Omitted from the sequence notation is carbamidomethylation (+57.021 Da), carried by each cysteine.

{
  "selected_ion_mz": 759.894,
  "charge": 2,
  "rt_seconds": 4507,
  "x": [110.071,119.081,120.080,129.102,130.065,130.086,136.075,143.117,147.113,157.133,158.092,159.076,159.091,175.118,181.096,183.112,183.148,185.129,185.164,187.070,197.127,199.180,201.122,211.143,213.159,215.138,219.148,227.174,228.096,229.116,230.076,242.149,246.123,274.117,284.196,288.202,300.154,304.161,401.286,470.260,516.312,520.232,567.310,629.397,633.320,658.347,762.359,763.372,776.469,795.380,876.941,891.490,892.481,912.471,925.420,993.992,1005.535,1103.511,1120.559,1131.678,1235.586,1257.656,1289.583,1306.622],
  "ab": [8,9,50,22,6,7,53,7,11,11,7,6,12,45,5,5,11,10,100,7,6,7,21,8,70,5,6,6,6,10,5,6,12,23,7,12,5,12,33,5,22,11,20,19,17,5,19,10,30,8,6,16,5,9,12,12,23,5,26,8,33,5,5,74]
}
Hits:
  VLADDNDFLDILR (almost certain)
Monoisotopic mass: 1517.7726 Da | Bond coverage: 11 of 12 | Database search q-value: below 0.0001 | From protein: Uncharacterized protein (PHATRDRAFT_47648, B7G4E3) | Species: Phaeodactylum tricornutum | Neutral mass: 1517.773 Da | Residues the ladder does not order: V1-L2
Annotation: imm F at 120.08 | int. LA-CO at 157.13 | y1-NH3 at 158.09 | int. AD-CO at 159.08 | y1 at 175.12 | int. LA at 185.13 | a2 at 185.16 | int. AD at 187.07 | int. IL-CO at 199.18 | int. LD-CO at 201.12 | b2 at 213.16 | int. IL at 227.17 | int. LD at 229.12 | int. DN at 230.08 | b3 at 284.20 | y2 at 288.20 | int. LAD at 300.15 | y3 at 401.29 | y4 at 516.31 | y5 at 629.40 | y6 at 776.47 | y7 at 891.49 | y8 at 1005.54 | y9 at 1120.56 | y10 at 1235.59 | y11 at 1306.62

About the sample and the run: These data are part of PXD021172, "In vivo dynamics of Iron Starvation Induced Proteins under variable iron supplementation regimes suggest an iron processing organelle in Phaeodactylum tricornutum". Source species: Phaeodactylum tricornutum. Sample conditions: material: cells. Proteolysis: trypsin. Acquired on Q Exactive Plus.